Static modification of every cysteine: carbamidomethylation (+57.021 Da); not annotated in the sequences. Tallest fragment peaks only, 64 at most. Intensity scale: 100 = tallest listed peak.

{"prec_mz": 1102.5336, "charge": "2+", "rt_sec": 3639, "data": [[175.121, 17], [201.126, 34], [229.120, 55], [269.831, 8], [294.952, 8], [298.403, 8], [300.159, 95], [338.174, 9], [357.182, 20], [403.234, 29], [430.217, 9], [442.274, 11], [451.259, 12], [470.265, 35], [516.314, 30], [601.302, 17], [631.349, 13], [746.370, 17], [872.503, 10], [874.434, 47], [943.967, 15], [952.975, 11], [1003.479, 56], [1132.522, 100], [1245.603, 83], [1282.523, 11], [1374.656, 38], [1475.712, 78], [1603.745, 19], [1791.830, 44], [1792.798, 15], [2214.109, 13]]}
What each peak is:
175.12: y1
403.23: y3
516.31: y4
631.35: y5
746.37: y6
874.43: y7
1003.48: y8
1132.52: y9
1245.60: y10
1374.66: y11
1475.71: y12
1603.75: y13
1791.83: y15
952.98: y16^2+
229.12: b2
300.16: b3
470.27: b5
601.30: b6
943.97: y16-18^2+
201.13: a2
442.27: a5
430.22: internal-LGMQ
First choice: DIALGMQTEIEEQDDILDR, probability 99%
Explained intensity: 88%
Protein: Synaptosomal-associated protein 29 (SNAP29, O95721)
Protein positions: 218-236
Protein's organism: Homo sapiens
Neutral mass: 2203.053 Da

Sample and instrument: This sample is of Homo sapiens origin. Peptides were generated by digestion with trypsin. Fragmentation: HCD.